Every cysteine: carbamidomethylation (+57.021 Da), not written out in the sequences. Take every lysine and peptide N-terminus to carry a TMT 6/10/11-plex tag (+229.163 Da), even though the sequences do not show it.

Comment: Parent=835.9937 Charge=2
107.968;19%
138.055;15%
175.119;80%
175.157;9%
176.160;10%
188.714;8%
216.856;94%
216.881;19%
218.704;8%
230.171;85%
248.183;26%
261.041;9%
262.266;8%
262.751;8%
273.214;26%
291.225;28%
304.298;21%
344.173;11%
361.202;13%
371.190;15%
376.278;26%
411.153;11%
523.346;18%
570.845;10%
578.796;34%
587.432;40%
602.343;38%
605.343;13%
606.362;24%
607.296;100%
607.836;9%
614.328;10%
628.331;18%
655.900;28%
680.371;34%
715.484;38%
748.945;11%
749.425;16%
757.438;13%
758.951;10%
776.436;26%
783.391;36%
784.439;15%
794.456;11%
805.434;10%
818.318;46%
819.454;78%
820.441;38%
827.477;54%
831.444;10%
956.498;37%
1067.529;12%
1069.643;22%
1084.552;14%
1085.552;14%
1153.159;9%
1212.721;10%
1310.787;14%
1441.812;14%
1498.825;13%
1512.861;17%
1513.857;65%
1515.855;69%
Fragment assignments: y1 +R at 175.119, y2 +W at 361.202, y5 +AAV at 602.343, y8 +PQE at 956.498, y9 +Q at 1084.552, b1 +K at 587.432, b2 +Q at 715.484, b5 +PQE at 1069.643, b6++ +A at 570.845, b7++ +A at 606.362, b8 +V at 1310.787, b8++ at 655.900, b9++ +W at 748.945, y2-NH3 at 344.173, y9-NH3 at 1067.529, prec-NH3++ at 827.477, whole tag at 230.171, y9 isotope at 1085.552
Assignment: KQPQEAAVWR
Est. probability: 0.99
Mods: only the fixed ones
Monoisotopic mass: 1669.9670 Da
Mass error: +3.5 ppm
Protein match: Pcyox1l protein (Pcyox1l, B5DEI0)
Location: 386-395
Measured neutral mass: 1669.973 Da
Order taken from the database: P3-E5

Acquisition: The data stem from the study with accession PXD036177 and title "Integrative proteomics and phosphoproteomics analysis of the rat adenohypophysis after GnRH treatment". Source organism: Rattus norvegicus. Sample conditions: material: adenohypophysis; multiplexed conditions: negative control and GnRH (gonadorelin) treated. Cleavage enzyme: trypsin. Mass spectrometer Q Exactive HF, fragmentation HCD.